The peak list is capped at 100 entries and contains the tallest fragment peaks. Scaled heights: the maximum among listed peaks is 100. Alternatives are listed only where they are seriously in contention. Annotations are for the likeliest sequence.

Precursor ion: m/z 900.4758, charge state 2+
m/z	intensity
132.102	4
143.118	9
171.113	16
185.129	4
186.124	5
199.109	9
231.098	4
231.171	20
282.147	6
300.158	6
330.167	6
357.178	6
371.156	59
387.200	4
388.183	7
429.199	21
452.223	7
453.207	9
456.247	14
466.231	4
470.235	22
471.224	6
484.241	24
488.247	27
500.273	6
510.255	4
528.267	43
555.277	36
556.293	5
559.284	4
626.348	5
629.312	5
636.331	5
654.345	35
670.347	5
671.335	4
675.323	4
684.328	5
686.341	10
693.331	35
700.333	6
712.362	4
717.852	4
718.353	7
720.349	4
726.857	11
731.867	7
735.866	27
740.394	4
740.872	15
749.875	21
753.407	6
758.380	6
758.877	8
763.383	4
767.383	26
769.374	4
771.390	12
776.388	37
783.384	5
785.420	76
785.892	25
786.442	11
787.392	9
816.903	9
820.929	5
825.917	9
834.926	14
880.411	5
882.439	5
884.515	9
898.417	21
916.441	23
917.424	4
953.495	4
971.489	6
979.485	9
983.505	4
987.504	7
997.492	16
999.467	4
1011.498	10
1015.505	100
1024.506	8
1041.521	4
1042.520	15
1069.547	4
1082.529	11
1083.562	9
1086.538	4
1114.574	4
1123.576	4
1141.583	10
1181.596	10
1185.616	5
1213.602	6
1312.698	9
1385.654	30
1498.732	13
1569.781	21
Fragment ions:
y1	132.102
b2	186.124
y2	231.171
internal-TPT-H2O	282.147
internal-TPT	300.158
internal-TEV	330.167
internal-GDIA	357.178
internal-PTGD	371.156
b4	387.200
internal-PTTE	429.199
b5-H2O	470.235
b5-NH3	471.224
internal-PTGDI	484.241
b5	488.247
internal-PTTEV	528.267
internal-PTGDIA	555.277
b14-H2O++	684.328
b7	686.341
b14++	693.331
b15-H2O++	740.872
b15++	749.875
b8-H2O	769.374
b16-H2O++	776.388
b8	787.392
b17-H2O++	825.917
b17++	834.926
y9	884.515
b9-H2O	898.417
b9	916.441
b10-H2O	997.492
b10	1015.505
a12	1185.616
b12	1213.602
y13	1312.698
b14	1385.654
b15	1498.732
b16	1569.781
Top candidate: GKNSTPTTEVPTGDIAVL - 0.99
Modified residues: none
Bonds covered: 12 of 17
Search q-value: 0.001
Protein match: Elongation factor G (SAMN02745219_00901, A0A1M6DGA6)
Observed mass: 1798.937 Da
Peptide ends: one end was not made by the enzyme

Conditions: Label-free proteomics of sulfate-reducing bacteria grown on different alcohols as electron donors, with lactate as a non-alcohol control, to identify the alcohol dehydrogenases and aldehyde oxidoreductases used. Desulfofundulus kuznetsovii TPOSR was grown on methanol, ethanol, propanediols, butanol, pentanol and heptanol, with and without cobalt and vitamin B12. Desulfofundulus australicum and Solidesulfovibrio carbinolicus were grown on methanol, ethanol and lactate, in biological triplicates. Sample details: organism: Desulfofundulus kuznetsovii; strain: TPOSR; material: cells; genotype: wild type; treatment: electron donor: lactate (control); dose: 20 mM; time: mid-exponential phase; setting: 55 °C. Digestion: trypsin. For these measurements the instrument was Orbitrap Exploris 480 and fragmentation was done by HCD.